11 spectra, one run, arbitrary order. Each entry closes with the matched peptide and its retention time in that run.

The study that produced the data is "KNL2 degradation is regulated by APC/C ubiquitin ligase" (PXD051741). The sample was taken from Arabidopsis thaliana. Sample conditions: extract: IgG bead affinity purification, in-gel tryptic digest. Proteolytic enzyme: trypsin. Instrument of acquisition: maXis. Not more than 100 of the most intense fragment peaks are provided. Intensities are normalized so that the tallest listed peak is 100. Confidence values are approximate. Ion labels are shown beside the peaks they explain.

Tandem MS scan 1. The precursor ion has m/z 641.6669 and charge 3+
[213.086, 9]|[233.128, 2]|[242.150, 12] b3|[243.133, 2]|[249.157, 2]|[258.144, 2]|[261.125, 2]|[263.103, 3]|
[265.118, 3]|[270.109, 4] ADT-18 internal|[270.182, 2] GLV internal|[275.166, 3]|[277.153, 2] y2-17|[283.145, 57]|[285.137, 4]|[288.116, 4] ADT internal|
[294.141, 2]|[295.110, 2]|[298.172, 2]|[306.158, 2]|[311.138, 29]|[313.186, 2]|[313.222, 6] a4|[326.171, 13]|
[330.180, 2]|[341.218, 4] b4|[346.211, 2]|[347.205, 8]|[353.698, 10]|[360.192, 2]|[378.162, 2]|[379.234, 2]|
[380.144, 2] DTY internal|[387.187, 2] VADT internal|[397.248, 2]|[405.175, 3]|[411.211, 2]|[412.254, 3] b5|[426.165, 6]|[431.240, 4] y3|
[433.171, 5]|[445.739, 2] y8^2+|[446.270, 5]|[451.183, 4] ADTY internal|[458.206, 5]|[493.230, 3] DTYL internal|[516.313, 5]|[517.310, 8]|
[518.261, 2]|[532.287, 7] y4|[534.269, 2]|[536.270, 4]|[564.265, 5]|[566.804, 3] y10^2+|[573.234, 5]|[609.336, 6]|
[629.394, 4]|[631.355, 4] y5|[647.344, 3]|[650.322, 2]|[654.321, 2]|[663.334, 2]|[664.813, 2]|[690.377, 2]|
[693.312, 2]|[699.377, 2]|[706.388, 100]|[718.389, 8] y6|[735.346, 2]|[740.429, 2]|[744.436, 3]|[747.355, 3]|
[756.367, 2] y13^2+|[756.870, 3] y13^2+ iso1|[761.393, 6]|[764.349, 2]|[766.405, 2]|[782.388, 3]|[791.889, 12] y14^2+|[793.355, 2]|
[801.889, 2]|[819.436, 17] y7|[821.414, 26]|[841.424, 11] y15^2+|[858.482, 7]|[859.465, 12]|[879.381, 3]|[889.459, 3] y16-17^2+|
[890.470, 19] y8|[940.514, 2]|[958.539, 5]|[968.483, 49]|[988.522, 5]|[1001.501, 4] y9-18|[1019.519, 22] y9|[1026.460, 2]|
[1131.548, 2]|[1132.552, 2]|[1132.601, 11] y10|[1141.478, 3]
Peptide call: AGLVADTYLEATSVTHFK
Est. probability: 0.99
Other contenders: nothing close
RT (min): 51.3

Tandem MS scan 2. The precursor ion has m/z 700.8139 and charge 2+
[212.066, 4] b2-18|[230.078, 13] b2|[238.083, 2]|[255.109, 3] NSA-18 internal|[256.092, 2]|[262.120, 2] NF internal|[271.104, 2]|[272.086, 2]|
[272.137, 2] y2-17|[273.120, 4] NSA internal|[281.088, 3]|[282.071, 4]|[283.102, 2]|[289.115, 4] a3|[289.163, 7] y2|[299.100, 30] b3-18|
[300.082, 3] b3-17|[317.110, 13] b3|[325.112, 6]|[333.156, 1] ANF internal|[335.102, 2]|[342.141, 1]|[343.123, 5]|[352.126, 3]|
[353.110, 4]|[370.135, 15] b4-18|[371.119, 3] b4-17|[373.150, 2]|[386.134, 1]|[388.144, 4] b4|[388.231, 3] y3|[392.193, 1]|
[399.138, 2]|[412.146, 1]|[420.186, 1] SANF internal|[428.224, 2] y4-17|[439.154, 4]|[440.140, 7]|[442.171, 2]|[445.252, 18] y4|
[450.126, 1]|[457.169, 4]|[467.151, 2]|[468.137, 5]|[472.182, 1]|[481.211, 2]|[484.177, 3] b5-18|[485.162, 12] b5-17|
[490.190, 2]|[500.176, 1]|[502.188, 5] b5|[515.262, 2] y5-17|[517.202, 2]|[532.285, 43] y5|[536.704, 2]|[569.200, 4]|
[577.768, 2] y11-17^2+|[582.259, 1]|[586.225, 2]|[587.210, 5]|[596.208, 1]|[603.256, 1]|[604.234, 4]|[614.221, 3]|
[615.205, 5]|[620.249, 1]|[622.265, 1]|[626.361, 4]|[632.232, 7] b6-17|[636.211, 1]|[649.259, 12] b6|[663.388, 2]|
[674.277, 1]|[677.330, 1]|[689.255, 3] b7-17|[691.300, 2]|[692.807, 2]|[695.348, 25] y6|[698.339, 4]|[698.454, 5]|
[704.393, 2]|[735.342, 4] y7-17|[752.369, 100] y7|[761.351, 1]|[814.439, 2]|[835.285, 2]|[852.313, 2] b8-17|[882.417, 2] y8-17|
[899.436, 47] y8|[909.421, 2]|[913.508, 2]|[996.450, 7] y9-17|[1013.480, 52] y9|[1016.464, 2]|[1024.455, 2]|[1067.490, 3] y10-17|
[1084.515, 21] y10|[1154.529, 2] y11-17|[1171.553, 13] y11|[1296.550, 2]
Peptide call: DNSANFGYSGVNR
Est. probability: 0.99
Other contenders: nothing close
RT (min): 32.9

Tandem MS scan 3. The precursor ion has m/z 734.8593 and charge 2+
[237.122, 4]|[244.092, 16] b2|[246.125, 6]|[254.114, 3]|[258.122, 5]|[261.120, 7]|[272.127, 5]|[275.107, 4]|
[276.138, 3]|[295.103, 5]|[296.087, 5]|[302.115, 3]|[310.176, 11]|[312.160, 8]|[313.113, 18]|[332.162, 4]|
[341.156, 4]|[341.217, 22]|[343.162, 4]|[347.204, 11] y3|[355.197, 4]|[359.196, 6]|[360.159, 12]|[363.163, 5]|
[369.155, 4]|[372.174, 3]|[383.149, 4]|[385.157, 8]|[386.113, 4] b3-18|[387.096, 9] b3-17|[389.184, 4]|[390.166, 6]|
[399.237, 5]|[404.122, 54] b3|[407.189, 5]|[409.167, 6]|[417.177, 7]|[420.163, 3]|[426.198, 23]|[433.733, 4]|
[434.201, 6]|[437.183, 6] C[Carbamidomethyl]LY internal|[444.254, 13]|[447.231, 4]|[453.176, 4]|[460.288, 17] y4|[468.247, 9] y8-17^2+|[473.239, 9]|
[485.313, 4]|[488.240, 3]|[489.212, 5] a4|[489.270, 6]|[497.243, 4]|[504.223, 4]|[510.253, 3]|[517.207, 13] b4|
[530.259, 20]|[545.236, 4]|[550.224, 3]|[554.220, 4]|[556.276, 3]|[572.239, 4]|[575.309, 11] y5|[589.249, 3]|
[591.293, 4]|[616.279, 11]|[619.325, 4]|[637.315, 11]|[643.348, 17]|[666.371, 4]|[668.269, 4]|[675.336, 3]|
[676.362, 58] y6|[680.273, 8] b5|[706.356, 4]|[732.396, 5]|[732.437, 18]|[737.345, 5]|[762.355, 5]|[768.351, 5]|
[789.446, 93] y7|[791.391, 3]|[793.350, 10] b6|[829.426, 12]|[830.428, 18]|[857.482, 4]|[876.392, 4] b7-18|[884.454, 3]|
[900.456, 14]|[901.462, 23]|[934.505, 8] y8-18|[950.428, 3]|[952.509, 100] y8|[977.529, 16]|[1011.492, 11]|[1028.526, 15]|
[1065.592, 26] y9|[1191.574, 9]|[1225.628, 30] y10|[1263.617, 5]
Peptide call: DQC[Carbamidomethyl]LYLTDLATR
Est. probability: 0.99
Other contenders: nothing close
RT (min): 52.9

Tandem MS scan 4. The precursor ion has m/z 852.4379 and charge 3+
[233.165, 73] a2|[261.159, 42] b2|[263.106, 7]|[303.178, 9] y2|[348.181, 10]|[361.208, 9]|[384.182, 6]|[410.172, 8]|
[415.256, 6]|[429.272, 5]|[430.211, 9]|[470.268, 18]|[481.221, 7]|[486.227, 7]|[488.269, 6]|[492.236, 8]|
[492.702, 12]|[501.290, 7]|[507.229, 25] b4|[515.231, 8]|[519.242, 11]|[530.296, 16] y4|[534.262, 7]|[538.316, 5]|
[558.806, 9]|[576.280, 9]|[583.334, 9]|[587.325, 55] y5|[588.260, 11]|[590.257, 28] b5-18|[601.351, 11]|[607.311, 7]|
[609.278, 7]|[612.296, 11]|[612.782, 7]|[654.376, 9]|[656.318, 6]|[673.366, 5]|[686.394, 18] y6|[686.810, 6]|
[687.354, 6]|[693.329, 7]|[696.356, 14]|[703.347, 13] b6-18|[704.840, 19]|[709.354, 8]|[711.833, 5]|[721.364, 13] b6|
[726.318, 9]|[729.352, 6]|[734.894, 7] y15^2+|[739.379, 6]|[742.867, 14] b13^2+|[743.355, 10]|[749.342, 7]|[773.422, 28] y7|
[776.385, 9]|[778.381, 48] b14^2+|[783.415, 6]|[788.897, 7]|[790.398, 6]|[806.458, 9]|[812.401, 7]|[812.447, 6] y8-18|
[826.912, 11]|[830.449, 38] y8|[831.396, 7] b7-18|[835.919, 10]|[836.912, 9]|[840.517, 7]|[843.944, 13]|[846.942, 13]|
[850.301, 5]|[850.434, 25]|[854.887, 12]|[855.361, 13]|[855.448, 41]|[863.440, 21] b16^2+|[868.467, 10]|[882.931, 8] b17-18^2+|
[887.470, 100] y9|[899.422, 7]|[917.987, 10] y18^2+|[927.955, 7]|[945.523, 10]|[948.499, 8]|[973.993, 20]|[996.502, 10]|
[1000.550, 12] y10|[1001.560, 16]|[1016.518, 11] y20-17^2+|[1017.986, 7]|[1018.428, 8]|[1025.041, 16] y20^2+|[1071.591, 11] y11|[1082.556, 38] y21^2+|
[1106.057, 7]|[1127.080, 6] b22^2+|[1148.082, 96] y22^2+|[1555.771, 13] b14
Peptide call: FIMDTIQTHPTQAALGGSVGNLQR
Est. probability: 0.99
Other contenders: nothing close
RT (min): 48.3

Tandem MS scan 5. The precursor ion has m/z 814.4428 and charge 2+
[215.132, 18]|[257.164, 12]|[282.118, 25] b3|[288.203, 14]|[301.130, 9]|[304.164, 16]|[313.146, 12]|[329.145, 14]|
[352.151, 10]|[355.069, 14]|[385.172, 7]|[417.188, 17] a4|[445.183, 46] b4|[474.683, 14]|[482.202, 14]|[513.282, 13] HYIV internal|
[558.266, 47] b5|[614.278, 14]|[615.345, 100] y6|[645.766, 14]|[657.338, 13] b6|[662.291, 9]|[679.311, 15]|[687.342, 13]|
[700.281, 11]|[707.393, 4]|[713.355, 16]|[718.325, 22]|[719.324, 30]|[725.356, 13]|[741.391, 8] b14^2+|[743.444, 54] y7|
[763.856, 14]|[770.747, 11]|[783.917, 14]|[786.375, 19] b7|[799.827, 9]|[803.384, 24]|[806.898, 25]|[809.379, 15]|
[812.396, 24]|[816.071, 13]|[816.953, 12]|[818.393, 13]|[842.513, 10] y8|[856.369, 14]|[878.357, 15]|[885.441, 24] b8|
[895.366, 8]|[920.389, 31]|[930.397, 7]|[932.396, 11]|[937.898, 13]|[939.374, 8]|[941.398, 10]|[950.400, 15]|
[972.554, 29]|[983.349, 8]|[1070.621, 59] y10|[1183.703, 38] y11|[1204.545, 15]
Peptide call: SGHYIVEVKPQGVSK
Est. probability: 0.99
Other contenders: nothing close
RT (min): 22.4

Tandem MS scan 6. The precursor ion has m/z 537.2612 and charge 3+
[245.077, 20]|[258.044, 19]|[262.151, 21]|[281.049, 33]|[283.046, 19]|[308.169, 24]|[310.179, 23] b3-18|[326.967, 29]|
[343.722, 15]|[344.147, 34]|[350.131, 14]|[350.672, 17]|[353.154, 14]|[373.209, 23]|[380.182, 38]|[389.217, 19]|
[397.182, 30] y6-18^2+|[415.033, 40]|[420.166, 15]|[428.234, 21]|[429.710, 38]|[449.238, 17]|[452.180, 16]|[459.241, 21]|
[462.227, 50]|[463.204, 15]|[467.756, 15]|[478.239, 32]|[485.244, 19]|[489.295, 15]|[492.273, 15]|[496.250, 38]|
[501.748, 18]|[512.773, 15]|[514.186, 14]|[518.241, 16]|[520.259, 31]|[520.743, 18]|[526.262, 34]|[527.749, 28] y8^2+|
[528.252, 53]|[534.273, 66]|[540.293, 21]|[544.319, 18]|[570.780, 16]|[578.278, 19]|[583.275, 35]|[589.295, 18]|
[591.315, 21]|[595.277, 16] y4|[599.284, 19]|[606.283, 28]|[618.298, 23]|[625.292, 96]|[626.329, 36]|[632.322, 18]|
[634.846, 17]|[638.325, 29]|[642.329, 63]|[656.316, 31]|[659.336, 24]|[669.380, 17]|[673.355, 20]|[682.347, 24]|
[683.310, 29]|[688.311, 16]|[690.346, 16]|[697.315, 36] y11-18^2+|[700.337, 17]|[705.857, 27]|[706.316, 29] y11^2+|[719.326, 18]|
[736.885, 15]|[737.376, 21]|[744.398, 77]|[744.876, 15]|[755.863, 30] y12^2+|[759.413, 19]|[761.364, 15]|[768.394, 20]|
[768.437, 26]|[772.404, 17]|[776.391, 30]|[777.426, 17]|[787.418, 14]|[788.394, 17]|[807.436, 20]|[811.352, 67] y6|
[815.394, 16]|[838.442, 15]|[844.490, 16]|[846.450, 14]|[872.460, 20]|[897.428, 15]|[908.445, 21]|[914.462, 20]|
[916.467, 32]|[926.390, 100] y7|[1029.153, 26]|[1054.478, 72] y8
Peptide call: VVEDLKDESEQYR
Est. probability: 0.98
Other contenders: nothing close
RT (min): 27.9

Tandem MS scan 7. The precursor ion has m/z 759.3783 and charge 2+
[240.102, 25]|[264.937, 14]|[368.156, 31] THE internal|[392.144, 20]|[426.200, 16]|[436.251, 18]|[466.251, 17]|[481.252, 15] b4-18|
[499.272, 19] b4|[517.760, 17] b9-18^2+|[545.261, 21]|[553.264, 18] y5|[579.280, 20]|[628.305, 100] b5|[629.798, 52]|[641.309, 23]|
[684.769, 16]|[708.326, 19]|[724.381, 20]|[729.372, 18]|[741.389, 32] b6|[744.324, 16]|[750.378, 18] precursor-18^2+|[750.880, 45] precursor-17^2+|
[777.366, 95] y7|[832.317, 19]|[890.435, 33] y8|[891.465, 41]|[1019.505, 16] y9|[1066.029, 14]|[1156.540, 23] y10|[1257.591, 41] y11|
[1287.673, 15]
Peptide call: IFTHEIHSSYAGR
Est. probability: 0.99
Other contenders: nothing close
RT (min): 21.4

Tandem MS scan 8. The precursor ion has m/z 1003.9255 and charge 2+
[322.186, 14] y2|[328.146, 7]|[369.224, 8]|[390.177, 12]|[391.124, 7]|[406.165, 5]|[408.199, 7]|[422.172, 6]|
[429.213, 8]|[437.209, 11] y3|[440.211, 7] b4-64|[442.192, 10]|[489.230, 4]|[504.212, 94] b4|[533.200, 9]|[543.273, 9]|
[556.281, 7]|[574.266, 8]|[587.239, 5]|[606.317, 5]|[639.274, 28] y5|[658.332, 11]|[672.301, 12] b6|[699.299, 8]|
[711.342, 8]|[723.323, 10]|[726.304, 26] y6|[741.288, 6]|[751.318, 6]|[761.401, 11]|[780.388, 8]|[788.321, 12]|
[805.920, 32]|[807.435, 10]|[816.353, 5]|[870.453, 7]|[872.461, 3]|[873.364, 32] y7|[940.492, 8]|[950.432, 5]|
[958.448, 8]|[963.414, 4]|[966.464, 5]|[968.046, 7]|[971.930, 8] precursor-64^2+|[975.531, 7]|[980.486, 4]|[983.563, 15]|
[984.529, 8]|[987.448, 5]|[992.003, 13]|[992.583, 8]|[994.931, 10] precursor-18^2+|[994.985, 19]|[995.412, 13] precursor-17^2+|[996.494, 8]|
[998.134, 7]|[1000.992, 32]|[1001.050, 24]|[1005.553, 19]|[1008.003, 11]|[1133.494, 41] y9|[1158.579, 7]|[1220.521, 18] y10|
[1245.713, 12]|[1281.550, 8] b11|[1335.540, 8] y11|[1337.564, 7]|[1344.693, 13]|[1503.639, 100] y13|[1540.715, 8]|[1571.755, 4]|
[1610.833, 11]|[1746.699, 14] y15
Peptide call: IM[Oxidation]NEPADSPYFSSDDFR
Est. probability: 0.99
Other contenders: nothing close
RT (min): 46.4

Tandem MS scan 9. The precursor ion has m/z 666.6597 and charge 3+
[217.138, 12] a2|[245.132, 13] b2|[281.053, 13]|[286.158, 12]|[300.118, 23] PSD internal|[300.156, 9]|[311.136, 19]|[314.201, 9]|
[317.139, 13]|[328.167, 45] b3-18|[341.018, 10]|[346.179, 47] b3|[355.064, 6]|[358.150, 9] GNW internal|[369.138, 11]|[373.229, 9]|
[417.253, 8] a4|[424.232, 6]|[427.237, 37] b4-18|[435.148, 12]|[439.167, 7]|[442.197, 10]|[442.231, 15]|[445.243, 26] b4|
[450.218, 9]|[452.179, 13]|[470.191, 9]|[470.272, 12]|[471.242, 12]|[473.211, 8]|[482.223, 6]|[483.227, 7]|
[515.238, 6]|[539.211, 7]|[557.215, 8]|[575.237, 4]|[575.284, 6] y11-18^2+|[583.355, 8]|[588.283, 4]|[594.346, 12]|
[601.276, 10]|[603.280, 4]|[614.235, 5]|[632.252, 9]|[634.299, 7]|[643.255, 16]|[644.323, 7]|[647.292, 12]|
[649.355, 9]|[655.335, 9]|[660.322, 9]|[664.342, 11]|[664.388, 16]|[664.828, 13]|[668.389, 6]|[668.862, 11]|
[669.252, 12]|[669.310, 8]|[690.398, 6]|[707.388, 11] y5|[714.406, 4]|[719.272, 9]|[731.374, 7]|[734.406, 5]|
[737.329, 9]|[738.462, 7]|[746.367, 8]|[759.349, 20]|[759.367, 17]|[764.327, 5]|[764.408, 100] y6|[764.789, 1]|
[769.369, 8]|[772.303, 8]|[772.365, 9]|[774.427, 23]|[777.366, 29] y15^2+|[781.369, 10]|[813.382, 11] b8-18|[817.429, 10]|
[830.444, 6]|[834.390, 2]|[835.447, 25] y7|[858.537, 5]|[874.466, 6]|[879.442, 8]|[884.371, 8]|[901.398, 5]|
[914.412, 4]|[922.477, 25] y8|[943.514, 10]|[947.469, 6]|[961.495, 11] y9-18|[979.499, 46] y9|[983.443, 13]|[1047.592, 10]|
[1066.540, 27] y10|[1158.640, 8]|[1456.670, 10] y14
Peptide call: LMTVPSDSTSGSAGNWLFK
Est. probability: 0.99
Other contenders: nothing close
RT (min): 56.4

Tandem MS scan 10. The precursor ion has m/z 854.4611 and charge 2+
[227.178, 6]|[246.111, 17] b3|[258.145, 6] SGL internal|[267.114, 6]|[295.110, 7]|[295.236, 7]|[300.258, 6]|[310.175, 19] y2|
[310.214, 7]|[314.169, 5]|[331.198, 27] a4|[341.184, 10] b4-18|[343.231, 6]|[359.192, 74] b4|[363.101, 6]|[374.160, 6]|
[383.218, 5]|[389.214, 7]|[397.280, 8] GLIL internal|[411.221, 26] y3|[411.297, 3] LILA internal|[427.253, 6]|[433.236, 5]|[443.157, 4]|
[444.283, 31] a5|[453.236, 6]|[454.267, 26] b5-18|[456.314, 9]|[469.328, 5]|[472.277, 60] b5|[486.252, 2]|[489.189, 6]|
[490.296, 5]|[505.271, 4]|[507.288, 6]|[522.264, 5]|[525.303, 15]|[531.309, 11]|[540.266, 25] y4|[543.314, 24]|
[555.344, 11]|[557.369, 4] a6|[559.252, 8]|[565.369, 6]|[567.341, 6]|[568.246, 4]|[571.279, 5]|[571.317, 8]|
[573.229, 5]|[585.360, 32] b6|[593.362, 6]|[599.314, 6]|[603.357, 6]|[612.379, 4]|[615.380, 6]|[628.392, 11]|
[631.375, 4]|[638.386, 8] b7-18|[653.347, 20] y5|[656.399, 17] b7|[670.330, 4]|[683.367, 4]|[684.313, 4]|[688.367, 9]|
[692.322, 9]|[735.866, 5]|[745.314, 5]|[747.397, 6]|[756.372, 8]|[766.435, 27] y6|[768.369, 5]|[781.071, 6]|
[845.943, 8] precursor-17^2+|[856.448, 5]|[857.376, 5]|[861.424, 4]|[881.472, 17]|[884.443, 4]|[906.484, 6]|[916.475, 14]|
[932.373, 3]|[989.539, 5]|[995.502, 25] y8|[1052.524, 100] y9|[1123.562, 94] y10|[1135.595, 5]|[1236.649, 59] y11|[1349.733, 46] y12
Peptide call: TSGLILAGNDILETYK
Est. probability: 0.99
Other contenders: nothing close
RT (min): 57.4

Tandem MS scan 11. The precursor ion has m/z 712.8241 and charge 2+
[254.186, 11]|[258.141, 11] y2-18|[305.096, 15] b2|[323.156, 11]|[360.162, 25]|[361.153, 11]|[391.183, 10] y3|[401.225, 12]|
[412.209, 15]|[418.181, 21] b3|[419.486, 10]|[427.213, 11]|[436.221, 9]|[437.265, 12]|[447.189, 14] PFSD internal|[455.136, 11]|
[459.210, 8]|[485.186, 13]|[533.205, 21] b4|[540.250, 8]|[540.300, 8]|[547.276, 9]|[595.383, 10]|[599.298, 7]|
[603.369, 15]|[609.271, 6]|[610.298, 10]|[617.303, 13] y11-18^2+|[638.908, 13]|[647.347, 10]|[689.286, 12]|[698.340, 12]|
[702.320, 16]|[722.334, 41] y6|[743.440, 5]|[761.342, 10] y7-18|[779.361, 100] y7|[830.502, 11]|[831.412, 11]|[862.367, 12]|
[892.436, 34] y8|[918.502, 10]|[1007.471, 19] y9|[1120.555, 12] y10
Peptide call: [Acetyl]-MMLDLGPFSDEK
Est. probability: 0.99
Other contenders: nothing close
RT (min): 79.6